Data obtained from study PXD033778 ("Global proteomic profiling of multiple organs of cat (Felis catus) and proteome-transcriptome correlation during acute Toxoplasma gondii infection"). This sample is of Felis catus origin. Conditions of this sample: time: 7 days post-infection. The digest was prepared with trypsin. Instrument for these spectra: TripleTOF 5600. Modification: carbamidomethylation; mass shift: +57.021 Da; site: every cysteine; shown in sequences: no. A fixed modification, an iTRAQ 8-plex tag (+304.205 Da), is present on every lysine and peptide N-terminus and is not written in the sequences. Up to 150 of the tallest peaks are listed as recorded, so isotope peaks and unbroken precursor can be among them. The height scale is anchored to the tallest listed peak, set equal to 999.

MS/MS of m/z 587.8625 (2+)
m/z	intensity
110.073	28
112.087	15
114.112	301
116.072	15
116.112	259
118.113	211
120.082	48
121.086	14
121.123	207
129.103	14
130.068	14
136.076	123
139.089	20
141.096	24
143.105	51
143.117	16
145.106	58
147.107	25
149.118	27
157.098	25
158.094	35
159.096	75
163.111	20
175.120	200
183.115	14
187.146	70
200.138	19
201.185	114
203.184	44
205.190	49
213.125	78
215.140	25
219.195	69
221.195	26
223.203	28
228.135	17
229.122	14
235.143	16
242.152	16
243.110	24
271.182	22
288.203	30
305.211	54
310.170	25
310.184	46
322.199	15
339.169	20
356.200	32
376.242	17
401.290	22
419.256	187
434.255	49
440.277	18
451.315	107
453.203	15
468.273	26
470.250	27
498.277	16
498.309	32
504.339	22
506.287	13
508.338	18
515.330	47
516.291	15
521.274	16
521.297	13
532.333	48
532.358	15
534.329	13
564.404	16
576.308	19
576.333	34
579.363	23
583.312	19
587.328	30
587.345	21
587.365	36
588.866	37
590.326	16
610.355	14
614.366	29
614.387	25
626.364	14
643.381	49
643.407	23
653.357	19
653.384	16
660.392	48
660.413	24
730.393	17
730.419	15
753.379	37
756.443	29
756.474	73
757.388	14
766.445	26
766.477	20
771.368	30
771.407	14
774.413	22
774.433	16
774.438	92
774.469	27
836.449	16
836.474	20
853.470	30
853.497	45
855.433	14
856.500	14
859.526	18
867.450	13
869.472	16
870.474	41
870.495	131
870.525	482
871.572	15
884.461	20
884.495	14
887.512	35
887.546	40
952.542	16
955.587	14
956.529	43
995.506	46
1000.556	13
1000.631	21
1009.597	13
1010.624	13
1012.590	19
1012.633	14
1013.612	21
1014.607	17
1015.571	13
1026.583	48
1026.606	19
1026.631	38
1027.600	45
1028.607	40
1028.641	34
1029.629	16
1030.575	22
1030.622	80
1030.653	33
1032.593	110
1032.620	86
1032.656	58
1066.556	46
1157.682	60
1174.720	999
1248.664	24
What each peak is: 112.087 [imm(R-NH3)] | 114.112 [reporter] | 116.112 [reporter] | 118.113 [reporter] | 121.123 [reporter] | 158.094 [y1-NH3] | 175.120 [y1] | 288.203 [y2] | 305.211 [tag ion] | 322.199 [y5²⁺] | 401.290 [y3] | 419.256 [b1] | 498.309 [y4-NH3] | 504.339 [a2] | 515.330 [y4] | 532.333 [b2] | 626.364 [y5-NH3] | 643.381 [y5] | 660.392 [b3] | 756.443 [b4-H2O] | 756.474 [y6] | 774.438 [b4] | 859.526 [a5] | 870.495 [b5-NH3] | 887.512 [b5] | 1174.720 [precursor]
Plausible peptides:
1) NLQNLLR - 0.50
2) NIQNLLR - 0.50
The I/L forms fit the peaks equally well.
Precursor neutral mass: 1173.710 Da